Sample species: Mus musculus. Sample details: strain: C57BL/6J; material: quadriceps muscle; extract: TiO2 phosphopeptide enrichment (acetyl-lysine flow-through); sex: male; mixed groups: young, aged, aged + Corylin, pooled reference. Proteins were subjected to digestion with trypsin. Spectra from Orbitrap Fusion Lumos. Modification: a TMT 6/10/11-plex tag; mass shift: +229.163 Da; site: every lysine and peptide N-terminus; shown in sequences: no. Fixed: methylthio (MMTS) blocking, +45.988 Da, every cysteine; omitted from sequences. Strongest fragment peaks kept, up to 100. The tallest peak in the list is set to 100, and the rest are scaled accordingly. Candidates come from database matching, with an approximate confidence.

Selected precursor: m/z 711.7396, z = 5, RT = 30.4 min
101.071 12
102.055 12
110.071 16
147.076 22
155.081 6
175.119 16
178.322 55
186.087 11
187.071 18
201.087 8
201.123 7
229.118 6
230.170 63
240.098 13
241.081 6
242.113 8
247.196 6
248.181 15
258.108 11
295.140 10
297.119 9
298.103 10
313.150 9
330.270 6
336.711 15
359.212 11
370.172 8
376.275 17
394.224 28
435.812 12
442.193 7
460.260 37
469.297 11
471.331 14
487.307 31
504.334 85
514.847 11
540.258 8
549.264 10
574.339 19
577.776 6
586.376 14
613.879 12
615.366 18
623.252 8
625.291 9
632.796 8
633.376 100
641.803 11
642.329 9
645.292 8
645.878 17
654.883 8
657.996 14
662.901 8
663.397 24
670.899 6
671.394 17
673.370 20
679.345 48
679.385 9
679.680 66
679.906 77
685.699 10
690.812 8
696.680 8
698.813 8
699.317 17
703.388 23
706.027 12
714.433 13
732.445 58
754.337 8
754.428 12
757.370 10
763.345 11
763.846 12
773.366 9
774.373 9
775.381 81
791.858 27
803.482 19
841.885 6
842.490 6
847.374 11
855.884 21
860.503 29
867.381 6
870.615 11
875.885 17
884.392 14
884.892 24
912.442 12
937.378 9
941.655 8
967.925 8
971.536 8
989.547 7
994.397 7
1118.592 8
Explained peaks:
- immonium Q, 101.071
- immonium E, 102.055
- immonium H, 110.071
- y1, 147.076
- int GP, 155.081
- int GQ, 186.087
- int AE, 201.087
- int VE-CO, 201.123
- int VE, 229.118
- intact tag, 230.170
- int QE-H2O, 240.098
- int GPS, 242.113
- int QE, 258.108
- int PSQ-H2O, 295.140
- int PSQ, 313.150
- b1, 359.212
- int QGPS, 370.172
- int PSQE, 442.193
- b2, 460.260
- y2-NH3, 487.307
- y2, 504.334
- b7-H2O++, 540.258
- b7++, 549.264
- b8++, 577.776
- int VEK, 586.376
- y3-H2O, 615.366
- b9-H2O++, 632.796
- y3, 633.376
- b9++, 641.803
- b10++, 699.317
- y4-H2O, 714.433
- y4, 732.445
- b11-H2O++, 754.337
- b4-H2O, 757.370
- b11++, 763.345
- b11++ iso1, 763.846
- b4, 775.381
- b12++, 791.858
- y5, 803.482
- y6-H2O, 842.490
- b13-NH3++, 847.374
- b13++, 855.884
- y6, 860.503
- b14-NH3++, 875.885
- b14++, 884.392
- b14++ iso1, 884.892
- b5, 912.442
- b16-NH3++, 967.925
- y7-NH3, 971.536
Best hit: ETPW[Dioxidation]HGQGQDQGQGPSQESAAEQGAVEKQ, 85% or another sequence or form, 15%
Modified residues: dioxidation on W4; Elemental formula: C142[13C]8H230N42[15N]2O56; Precursor error: -2.7 ppm; Explained intensity: 55%; Bonds covered: 18 of 28; Protein: Synaptophysin-like protein 2 (Sypl2, O89104); Taxon: Mus musculus; Residues the ladder does not order: P3-W4, G6-Q7, P15-Q23